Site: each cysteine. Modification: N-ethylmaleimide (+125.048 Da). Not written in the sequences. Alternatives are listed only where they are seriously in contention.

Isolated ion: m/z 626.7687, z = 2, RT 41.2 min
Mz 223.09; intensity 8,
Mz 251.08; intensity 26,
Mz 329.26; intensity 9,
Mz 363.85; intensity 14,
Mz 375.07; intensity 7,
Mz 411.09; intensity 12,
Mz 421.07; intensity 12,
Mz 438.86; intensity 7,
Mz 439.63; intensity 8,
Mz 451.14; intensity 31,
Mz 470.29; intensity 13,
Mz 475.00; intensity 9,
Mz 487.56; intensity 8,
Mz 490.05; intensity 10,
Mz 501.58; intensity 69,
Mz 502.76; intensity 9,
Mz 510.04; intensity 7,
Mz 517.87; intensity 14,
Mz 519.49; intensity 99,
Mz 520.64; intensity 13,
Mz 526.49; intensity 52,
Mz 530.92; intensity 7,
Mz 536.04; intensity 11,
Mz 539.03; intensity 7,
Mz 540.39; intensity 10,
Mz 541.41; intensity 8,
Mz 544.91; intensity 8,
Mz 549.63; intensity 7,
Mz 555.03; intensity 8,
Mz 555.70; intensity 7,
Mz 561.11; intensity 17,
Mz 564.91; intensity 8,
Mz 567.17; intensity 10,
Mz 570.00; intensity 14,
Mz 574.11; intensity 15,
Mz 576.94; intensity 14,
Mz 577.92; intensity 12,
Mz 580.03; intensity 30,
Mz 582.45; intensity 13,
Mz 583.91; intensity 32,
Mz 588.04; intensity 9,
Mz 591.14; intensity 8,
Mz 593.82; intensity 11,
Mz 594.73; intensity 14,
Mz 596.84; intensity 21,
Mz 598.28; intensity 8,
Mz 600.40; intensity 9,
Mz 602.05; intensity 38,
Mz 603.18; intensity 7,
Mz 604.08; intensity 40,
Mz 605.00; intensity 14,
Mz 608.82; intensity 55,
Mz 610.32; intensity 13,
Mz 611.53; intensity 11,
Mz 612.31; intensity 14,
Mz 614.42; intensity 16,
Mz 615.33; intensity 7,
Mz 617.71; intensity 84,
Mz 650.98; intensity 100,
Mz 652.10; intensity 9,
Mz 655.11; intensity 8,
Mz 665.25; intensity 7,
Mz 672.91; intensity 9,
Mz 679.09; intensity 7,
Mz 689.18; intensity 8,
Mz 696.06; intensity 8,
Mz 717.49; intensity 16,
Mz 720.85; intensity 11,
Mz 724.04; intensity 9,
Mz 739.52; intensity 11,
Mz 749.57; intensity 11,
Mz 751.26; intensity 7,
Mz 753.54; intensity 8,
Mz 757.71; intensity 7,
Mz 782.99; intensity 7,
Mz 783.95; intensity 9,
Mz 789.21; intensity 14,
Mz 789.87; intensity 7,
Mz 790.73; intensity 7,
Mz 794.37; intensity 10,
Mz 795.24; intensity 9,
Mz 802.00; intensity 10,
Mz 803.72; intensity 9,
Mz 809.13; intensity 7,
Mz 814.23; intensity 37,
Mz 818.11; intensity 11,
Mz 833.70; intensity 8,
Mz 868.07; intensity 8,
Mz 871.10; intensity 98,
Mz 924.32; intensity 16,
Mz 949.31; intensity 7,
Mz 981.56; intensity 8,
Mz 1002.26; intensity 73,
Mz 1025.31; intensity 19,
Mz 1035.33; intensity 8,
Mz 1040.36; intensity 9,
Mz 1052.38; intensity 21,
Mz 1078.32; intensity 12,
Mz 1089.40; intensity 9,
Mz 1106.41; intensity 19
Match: YSMGYAEFER (prob. 99%)
Monoisotopic mass: 1251.5230 Da
Mass error: -0.1 ppm
Matched intensity: 41%
Bonds covered: 9 of 9
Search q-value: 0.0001
Precursor neutral mass: 1251.523 Da
Fragment assignments:
* 451.14 = y3
* 580.03 = y4
* 650.98 = y5
* 814.23 = y6
* 871.10 = y7
* 1002.26 = y8
* 501.58 = y8^2
* 1089.40 = y9
* 251.08 = b2
* 438.86 = b4
* 602.05 = b5
* 672.91 = b6
* 802.00 = b7
* 949.31 = b8
* 1078.32 = b9
* 363.85 = b3-18
* 421.07 = b4-18
* 655.11 = b6-18
* 223.09 = a2
* 411.09 = a4
* 617.71 = prec-18^2
* 603.18 = b5 M+1
* 652.10 = y5 M+1

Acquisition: The protease here was trypsin. The mass spectrometer used was Orbitrap Fusion Lumos, with CID as the fragmentation method. The fragment scans are low resolution (about ±0.5 m/z).